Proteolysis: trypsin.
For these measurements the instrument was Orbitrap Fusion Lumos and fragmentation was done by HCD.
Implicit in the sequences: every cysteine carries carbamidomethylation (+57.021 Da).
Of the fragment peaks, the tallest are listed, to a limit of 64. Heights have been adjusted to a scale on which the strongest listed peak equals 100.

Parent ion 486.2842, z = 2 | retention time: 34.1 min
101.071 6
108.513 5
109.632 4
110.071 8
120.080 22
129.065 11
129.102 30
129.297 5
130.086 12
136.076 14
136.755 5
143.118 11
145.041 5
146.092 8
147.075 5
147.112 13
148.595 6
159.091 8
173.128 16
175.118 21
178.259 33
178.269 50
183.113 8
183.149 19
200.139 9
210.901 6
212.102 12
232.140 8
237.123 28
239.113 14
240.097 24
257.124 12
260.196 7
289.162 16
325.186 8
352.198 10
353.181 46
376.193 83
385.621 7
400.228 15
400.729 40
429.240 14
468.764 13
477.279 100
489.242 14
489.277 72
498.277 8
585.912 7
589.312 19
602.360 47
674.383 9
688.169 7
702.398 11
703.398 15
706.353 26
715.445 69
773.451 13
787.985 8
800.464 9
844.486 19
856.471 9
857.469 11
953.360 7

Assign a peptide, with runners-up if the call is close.
QQLLISGGR
Confidence in the match: high, 99%

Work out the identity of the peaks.
175.118: y1
232.140: y2
289.162: y3
376.193: y4
489.277: y5
602.360: y6
715.445: y7
257.124: b2
239.113: b2-H2O
240.097: b2-NH3
352.198: b3-H2O
353.181: b3-NH3
101.071: a1
477.279: parent-H2O++

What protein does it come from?
RAVE complex protein Rav1 C-terminal domain-containing protein (A0A8I5NC54, Papio anubis), residues 2934 to 2942 (other genes whose proteins hold it: 3).

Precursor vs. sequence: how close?
theoretical_mz=486.2853; error=-2.2 ppm.